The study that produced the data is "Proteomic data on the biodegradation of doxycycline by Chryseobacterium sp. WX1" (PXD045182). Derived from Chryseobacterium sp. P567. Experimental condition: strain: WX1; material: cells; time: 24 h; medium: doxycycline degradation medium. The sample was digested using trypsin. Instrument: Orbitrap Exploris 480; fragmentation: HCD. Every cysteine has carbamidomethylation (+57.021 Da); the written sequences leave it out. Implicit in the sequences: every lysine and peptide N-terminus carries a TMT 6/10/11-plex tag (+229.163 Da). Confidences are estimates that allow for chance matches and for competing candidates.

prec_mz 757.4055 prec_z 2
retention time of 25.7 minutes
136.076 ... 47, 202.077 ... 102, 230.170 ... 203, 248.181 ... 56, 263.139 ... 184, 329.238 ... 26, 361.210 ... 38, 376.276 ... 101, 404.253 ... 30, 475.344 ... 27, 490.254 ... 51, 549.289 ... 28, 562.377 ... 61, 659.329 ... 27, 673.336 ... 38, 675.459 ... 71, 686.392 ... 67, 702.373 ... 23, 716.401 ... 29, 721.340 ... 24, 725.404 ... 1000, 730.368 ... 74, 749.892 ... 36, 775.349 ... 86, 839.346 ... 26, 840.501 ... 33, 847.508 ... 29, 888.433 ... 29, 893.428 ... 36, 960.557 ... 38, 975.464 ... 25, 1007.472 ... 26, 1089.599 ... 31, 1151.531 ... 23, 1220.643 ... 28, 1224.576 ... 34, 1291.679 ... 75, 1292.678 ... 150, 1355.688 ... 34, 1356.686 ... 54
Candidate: MESM(+15.99)DISVK - good
Molecular formula: C58[13C]8H114N12[15N]2O21S2
Calculated mass: 1512.7933 Da
Error: +2.0 ppm
Backbone bonds with an ion: 6 of 8
Neutral mass: 1512.796 Da
Residues whose order the peaks leave open: S3-D5
Ions assigned: 376.276 = y1+ +K, 475.344 = y2+ +V, 562.377 = y3+ +S, 675.459 = y4+ +I, 361.210 = b1+ +M, 490.254 = b2+ +E, 839.346 = b5+ +SM(+15.99)D, 960.557 = y7-CH4SO+, 1089.599 = y8-CH4SO+, 775.349 = b5-CH4SO+, 888.433 = b6-CH4SO+, 975.464 = b7-CH4SO+, 549.289 = a3+, 725.404 = precursor-CH4SO++, 230.170 = tag ion